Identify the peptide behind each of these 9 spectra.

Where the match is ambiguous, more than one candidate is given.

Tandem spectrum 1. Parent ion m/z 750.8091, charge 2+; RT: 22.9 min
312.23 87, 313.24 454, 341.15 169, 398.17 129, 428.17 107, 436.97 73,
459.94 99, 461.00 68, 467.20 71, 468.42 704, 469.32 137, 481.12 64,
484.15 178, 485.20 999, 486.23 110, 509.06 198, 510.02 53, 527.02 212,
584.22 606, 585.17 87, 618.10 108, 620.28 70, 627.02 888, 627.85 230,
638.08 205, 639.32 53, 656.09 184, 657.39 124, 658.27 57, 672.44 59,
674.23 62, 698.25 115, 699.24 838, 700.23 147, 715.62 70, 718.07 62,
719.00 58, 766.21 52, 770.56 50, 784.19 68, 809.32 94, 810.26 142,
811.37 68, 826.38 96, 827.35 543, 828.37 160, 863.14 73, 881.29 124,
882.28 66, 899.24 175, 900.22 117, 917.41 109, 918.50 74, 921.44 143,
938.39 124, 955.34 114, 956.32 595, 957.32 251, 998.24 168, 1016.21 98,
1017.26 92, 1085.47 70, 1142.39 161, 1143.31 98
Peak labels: 313.24 y3 +AGR(+10), 428.17 y4 +D, 485.20 y5 +G, 584.22 y6 +V, 699.24 y7 +D, 827.35 y8 +Q, 956.32 y9 +E, 1085.47 y10 +E, 1142.39 y11 +G, 674.23 b7, 1016.21 b10 +QDV, 467.20 y5-H2O, 809.32 y8-H2O, 810.26 y8-NH3, 938.39 y9-H2O, 620.28 y12-H2O^2, 527.02 b6-H2O, 656.09 b7-H2O, 784.19 b8-H2O, 899.24 b9-H2O, 998.24 b10-H2O, 341.15 b4-H2O or y7-H2O^2, 486.23 y5 13C, 585.17 y6 13C, 700.23 y7 13C, 811.37 y8-NH3 13C, 828.37 y8 13C, 957.32 y9 13C, 1143.31 y11 13C
Candidates:
1. EGGDGEEQDVGDAGR(+10) 0.99
Mods: a heavy SILAC label on R15
Explained intensity: 58%
Backbone bonds with an ion: 9 of 14
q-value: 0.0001
Organism: Homo sapiens

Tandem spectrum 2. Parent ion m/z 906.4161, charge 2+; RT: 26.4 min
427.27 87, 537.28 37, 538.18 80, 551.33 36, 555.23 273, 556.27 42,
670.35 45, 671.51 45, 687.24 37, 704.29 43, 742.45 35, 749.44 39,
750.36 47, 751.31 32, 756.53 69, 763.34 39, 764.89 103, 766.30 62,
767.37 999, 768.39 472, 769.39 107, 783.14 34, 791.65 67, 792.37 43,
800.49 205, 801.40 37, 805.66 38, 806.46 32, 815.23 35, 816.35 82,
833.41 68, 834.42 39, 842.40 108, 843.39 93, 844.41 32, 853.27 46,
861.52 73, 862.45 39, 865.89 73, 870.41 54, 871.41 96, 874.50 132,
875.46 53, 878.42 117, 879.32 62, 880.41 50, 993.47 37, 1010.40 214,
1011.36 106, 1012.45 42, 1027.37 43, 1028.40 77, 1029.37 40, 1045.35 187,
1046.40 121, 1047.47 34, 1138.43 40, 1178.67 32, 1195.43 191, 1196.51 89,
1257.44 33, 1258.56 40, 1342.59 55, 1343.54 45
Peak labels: 427.27 y4, 555.23 y5 +Q, 670.35 y6 +D, 767.37 y7 +P, 1010.40 y9 +NE, 1138.43 y10 +Q, 1195.43 y11 +G, 1342.59 y12 +M(ox), 764.89 y14^2 +GE, 800.49 y15^2 +A, 1045.35 b10, 1257.44 b12 +PD, 537.28 y5-H2O, 538.18 y5-NH3, 750.36 y7-NH3, 878.42 y8-H2O, 993.47 y9-NH3, 1027.37 b10-H2O, 1028.40 b10-NH3, 556.27 y5 13C, 768.39 y7 13C, 1011.36 y9 13C, 1029.37 b10-NH3 13C, 1046.40 b10 13C, 1196.51 y11 13C, 1343.54 y12 13C
Candidates:
1. LVAGEM(ox)GQNEPDQGGQR(+10) 0.99
Mods: oxidation on M6 and a heavy SILAC label on R17
Explained intensity: 65%
Backbone bonds with an ion: 10 of 16
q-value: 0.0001
Organism: Homo sapiens

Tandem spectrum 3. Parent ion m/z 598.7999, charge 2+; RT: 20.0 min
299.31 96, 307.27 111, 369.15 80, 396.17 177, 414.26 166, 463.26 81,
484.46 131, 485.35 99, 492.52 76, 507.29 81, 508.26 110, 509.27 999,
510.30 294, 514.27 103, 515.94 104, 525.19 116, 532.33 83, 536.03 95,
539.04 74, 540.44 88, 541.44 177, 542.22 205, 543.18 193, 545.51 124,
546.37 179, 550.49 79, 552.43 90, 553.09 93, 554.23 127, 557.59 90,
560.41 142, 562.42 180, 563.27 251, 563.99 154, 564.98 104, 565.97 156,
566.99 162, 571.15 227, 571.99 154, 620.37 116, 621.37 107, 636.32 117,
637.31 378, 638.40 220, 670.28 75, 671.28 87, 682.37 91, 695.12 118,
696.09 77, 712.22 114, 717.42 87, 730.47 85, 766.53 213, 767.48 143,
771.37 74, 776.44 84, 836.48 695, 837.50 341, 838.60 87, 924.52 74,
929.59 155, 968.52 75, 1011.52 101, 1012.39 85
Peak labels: 299.31 y3 +GGR(+10), 509.27 y5 +PL, 637.31 y6 +Q, 766.53 y7 +E, 837.50 y8 +A, 924.52 y9 +S, 1011.52 y10 +S, 560.41 b6, 492.52 y5-NH3, 414.26 b5-NH3, 542.22 b6-H2O, 670.28 b7-H2O, 671.28 b7-NH3, 510.30 y5 13C, 838.60 y8 13C
Candidates:
1. QGSSAEQPLGGR(+10) 0.99
Mods: a heavy SILAC label on R12
Explained intensity: 34%
Backbone bonds with an ion: 7 of 11
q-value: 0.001
Organism: Homo sapiens

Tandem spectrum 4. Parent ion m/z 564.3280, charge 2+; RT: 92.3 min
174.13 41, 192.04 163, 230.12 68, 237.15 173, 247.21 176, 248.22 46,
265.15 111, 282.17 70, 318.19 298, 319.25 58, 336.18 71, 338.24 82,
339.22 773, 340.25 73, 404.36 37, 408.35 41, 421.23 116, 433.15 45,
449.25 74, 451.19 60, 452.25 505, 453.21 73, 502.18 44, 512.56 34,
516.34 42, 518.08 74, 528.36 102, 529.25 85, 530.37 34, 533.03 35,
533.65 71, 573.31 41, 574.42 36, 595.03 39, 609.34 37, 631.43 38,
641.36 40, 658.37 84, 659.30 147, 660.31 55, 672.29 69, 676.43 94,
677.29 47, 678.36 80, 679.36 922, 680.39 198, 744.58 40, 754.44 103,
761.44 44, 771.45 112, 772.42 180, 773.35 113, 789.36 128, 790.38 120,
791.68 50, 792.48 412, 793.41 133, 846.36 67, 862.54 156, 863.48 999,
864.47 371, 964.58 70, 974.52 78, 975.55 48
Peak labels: 282.17 y2 +PR(+10), 339.22 y3 +G, 452.25 y4 +I, 679.36 y6 +NL, 792.48 y7 +L, 863.48 y8 +A, 964.58 y9 +T, 336.18 b3 +YTA, 449.25 b4 +L, 676.43 b6 +NL, 789.36 b7 +I, 846.36 b8 +G, 247.21 b2-H2O, 318.19 b3-H2O, 658.37 b6-H2O, 659.30 b6-NH3, 771.45 b7-H2O, 772.42 b7-NH3, 237.15 a2, 421.23 a4, 761.44 a7, 265.15 b2 or y2-NH3, 453.21 y4 13C, 660.31 b6-NH3 13C, 677.29 b6 13C, 680.39 y6 13C, 773.35 b7-NH3 13C, 793.41 y7 13C, 864.47 y8 13C
Candidates:
1. YTALNLIGPR(+10) 0.99
Mods: a heavy SILAC label on R10
Explained intensity: 75%
Backbone bonds with an ion: 7 of 9
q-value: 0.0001
Organism: Homo sapiens

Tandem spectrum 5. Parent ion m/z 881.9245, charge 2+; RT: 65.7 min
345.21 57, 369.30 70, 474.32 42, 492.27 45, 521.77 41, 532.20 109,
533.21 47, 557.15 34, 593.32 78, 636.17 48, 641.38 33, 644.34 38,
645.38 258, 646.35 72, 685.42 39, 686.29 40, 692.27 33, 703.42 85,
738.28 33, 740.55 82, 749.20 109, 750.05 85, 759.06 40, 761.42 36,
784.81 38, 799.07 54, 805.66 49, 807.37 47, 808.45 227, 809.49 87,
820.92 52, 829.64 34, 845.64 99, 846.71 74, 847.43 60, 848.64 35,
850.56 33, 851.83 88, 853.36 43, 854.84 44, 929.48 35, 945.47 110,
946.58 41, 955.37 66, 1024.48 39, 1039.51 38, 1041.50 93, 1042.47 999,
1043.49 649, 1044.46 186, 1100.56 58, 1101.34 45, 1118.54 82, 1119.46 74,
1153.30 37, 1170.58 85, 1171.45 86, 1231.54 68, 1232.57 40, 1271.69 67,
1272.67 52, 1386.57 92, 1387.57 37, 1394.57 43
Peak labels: 369.30 y3 +SPR(+10), 532.20 y4 +Y, 645.38 y5 +I, 808.45 y6 +Y, 945.47 y7 +H, 1042.47 y8 +P, 521.77 y8^2, 1170.58 y9 +Q, 1271.69 y10 +T, 1386.57 y11 +D, 492.27 b4, 593.32 b5 +T, 955.37 b8 +QPH, 1118.54 b9 +Y, 1231.54 b10 +I, 1394.57 b11 +Y, 1024.48 y8-H2O, 474.32 b4-H2O, 703.42 b6-H2O, 1100.56 b9-H2O, 533.21 y4 13C, 646.35 y5 13C, 809.49 y6 13C, 946.58 y7 13C, 1043.49 y8 13C, 1232.57 b10 13C, 1272.67 y10 13C, 1387.57 y11 13C
Candidates:
1. FTQDTQPHYIYSPR(+10) 0.99
Mods: a heavy SILAC label on R14
Explained intensity: 64%
Backbone bonds with an ion: 9 of 13
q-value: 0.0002
Organism: Homo sapiens

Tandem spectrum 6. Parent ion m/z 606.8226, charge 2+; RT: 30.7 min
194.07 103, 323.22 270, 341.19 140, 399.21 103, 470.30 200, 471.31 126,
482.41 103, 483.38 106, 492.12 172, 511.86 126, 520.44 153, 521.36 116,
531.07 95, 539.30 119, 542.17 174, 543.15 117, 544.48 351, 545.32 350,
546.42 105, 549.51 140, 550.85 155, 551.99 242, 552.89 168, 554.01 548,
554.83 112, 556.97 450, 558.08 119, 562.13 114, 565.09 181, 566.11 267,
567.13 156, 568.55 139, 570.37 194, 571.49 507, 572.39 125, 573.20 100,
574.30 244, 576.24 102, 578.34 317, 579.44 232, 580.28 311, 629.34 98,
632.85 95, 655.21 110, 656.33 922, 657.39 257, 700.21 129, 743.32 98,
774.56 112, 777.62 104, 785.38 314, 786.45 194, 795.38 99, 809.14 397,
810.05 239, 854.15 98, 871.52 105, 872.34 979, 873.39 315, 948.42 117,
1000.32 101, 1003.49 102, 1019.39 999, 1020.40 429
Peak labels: 399.21 y3 +TLR(+10), 470.30 y4 +A, 656.33 y6 +GE, 785.38 y7 +E, 872.34 y8 +S, 1019.39 y9 +F, 578.34 y10^2 +K(+8), 194.07 b2 +GK(+8), 341.19 b3 +F, 743.32 b7, 323.22 b3-H2O, 539.30 b5-H2O, 657.39 y6 13C, 786.45 y7 13C, 873.39 y8 13C, 1020.40 y9 13C
Candidates:
1. GK(+8)FSEGEATLR(+10) 0.99
Mods: a heavy SILAC label on K2 and a heavy SILAC label on R11
Explained intensity: 40%
Backbone bonds with an ion: 7 of 10
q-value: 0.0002
Organism: Homo sapiens

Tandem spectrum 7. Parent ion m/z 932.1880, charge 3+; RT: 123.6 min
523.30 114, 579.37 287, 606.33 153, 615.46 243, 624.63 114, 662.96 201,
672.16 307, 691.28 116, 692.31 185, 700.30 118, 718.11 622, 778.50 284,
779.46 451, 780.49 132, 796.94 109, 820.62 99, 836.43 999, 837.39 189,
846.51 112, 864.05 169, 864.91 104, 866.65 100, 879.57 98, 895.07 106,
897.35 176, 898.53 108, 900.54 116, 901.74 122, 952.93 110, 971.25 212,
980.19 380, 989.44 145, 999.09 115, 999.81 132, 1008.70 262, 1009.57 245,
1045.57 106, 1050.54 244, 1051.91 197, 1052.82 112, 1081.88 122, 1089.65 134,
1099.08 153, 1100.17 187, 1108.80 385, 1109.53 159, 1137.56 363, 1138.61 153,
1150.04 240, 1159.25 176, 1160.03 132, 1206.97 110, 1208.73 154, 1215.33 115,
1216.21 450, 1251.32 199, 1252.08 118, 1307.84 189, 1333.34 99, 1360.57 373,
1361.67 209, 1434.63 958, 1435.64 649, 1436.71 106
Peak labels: 579.37 y5, 692.31 y6 +I, 779.46 y7 +S, 836.43 y8 +G, 1050.54 y10 +DV, 1137.56 y11 +S, 1434.63 y14 +PEA, 718.11 y14^2, 691.28 b7, 1045.57 b11, 523.30 b11^2, 980.19 b20^2, 1051.91 b22^2 +GS, 1108.80 b23^2 +I, 1159.25 b24^2 +T, 1251.32 b26^2 +LA, 1307.84 b27^2 +L, 864.05 b18-H2O^2, 1150.04 b24-H2O^2, 1208.73 y24^2 or y12, 780.49 y7 13C, 837.39 y8 13C, 1138.61 y11 13C, 1435.64 y14 13C
Candidates:
1. GLAHQLASPGLTTLPEASDVGSITLALR(+6) 0.99
Mods: a heavy SILAC label on R28
Explained intensity: 54%
Backbone bonds with an ion: 12 of 27
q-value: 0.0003
Organism: Homo sapiens

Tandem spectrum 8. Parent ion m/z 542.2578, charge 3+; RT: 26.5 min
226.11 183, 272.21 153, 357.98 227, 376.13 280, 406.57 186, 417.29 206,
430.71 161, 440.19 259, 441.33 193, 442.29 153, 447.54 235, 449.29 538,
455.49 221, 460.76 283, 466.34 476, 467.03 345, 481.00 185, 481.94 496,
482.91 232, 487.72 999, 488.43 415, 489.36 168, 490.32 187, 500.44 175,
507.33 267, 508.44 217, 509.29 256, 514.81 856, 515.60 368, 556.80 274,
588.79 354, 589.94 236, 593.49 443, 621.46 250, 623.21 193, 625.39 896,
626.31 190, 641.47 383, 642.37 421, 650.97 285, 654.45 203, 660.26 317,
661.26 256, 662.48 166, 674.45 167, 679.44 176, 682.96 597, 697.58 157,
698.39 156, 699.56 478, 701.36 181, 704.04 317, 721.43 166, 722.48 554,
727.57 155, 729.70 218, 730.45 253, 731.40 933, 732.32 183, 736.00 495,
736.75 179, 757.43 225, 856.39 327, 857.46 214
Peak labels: 449.29 y3 +FFK(+8), 701.36 y5 +HD, 556.80 y8^2 +M(ox)K(+8)Q, 625.39 y9^2 +H, 682.96 y10^2 +D, 731.40 y11^2 +P, 376.13 b3 +YPD, 660.26 b5 +HM(ox), 588.79 b9^2, 736.00 b11^2 +FF
Candidates:
1. YPDHM(ox)K(+8)QHDFFK(+8) 0.99
Mods: oxidation on M5, a heavy SILAC label on K6 and a heavy SILAC label on K12
Explained intensity: 24%
Backbone bonds with an ion: 8 of 11
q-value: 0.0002
Organism: Aequorea victoria

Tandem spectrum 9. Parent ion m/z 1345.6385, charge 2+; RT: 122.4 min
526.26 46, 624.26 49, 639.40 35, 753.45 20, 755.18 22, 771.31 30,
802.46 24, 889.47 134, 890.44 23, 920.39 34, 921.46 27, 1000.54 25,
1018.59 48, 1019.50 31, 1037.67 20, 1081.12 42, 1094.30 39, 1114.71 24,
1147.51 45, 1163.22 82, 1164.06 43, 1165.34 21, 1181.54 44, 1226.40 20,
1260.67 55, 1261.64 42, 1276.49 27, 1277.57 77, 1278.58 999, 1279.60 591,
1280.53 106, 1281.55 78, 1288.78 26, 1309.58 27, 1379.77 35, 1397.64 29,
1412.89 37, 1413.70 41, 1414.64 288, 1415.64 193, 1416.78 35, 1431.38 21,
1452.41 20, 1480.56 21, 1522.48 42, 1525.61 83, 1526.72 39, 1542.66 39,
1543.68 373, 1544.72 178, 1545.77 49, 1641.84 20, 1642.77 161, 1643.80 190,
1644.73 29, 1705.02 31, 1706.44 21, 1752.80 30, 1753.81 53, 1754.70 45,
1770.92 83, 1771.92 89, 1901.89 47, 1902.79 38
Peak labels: 526.26 y5, 639.40 y6 +I, 802.46 y7 +Y, 889.47 y8 +S, 1018.59 y9 +E, 1181.54 y10 +Y, 1278.58 y11 +P, 1414.64 y12 +K(+8), 1543.68 y13 +E, 1642.77 y14 +V, 1770.92 y15 +Q, 1901.89 y16 +M, 1163.22 y19^2 +FEF, 920.39 b7, 1147.51 b9 +QV, 1276.49 b10 +E, 1000.54 y9-H2O, 1260.67 y11-H2O, 1397.64 y12-NH3, 1525.61 y13-H2O, 1752.80 y15-H2O, 1753.81 y15-NH3, 624.26 b5-H2O, 771.31 b6-H2O, 890.44 y8 13C, 1019.50 y9 13C, 1279.60 y11 13C, 1415.64 y12 13C, 1544.72 y13 13C, 1643.80 y14 13C, 1754.70 y15-NH3 13C, 1771.92 y15 13C, 1902.79 y16 13C
Candidates:
1. SYDFEFMQVEK(+8)PYESYIGANVR(+10) 0.99
Mods: a heavy SILAC label on K11 and a heavy SILAC label on R22
Explained intensity: 79%
Backbone bonds with an ion: 13 of 21
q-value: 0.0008
Organism: Homo sapiens

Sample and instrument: Taxonomy: Homo sapiens. The sample: strain: RPE-1; material: cell lysate; extract: GFP nanotrap immunoprecipitation; silac channels: GFP (light), GFP-SNX3 (medium), GFP-SNX12 (heavy). The digestion used trypsin. The instrument in this experiment was LTQ Orbitrap Velos; ions were fragmented by CID. Fragment masses are of low resolution, good to about 0.5 m/z.